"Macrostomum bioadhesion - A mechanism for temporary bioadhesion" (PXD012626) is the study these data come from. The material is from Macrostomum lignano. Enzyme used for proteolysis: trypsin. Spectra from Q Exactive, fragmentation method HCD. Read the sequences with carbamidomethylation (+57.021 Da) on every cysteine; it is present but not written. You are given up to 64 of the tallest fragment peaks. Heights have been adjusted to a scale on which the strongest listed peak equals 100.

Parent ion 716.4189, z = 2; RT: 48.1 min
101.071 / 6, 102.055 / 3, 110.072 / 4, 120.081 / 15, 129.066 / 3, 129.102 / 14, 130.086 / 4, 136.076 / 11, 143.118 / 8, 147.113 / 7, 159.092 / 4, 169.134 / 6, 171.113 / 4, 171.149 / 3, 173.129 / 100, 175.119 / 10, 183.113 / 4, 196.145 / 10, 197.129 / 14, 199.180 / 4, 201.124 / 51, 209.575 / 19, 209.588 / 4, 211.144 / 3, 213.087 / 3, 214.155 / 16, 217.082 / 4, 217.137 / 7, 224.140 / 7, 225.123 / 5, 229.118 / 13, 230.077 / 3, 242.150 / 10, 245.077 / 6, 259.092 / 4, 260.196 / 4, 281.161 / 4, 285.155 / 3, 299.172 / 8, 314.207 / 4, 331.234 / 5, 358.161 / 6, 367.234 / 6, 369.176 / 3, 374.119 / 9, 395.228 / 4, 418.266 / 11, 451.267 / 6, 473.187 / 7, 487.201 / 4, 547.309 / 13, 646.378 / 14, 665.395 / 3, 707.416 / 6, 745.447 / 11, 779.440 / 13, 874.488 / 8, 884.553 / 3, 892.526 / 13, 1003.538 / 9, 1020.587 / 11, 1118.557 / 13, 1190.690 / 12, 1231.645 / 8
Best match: QLGLQINTIYLR [0.99]
Chemical formula: C65H110N18O18 | Explained intensity: 24% | Backbone bonds with an ion: 8 of 11 | Order not shown by the fragments: Q1-L2, T8-I9, Y10-L11
What each peak is:
101.071 / 6 = a1, 102.055 / 3 = unknown, 110.072 / 4 = unknown, 120.081 / 15 = unknown, 129.066 / 3 = unknown, 129.102 / 14 = unknown, 130.086 / 4 = unknown, 136.076 / 11 = immonium Y, 143.118 / 8 = unknown, 147.113 / 7 = unknown, 159.092 / 4 = unknown, 169.134 / 6 = unknown, 171.113 / 4 = unknown, 171.149 / 3 = unknown, 173.129 / 100 = unknown, 175.119 / 10 = y1, 183.113 / 4 = unknown, 196.145 / 10 = unknown, 197.129 / 14 = unknown, 199.180 / 4 = unknown, 201.124 / 51 = unknown, 209.575 / 19 = unknown, 209.588 / 4 = unknown, 211.144 / 3 = unknown, 213.087 / 3 = unknown, 214.155 / 16 = a2, 217.082 / 4 = unknown, 217.137 / 7 = unknown, 224.140 / 7 = b2-H2O, 225.123 / 5 = b2-NH3, 229.118 / 13 = unknown, 230.077 / 3 = unknown, 242.150 / 10 = b2, 245.077 / 6 = unknown, 259.092 / 4 = unknown, 260.196 / 4 = unknown, 281.161 / 4 = b3-H2O, 285.155 / 3 = unknown, 299.172 / 8 = b3, 314.207 / 4 = unknown, 331.234 / 5 = unknown, 358.161 / 6 = unknown, 367.234 / 6 = unknown, 369.176 / 3 = unknown, 374.119 / 9 = unknown, 395.228 / 4 = b4-NH3, 418.266 / 11 = unknown, 451.267 / 6 = y3, 473.187 / 7 = unknown, 487.201 / 4 = unknown, 547.309 / 13 = unknown, 646.378 / 14 = unknown, 665.395 / 3 = y5, 707.416 / 6 = precursor-H2O^2+, 745.447 / 11 = unknown, 779.440 / 13 = y6, 874.488 / 8 = unknown, 884.553 / 3 = unknown, 892.526 / 13 = y7, 1003.538 / 9 = unknown, 1020.587 / 11 = y8, 1118.557 / 13 = unknown, 1190.690 / 12 = y10, 1231.645 / 8 = unknown
Looks chimeric with: SLLDEEVVESALK, 2+, precursor 716.38. Ions: 147.113 is y1; 201.124 is b2; 260.196 is y2; 314.207 is b3; 331.234 is y3; 418.266 is y4; 547.309 is y5; 646.378 is y6; 745.447 is y7; 874.488 is y8; 1003.538 is y9; 1118.557 is y10; 1231.645 is y11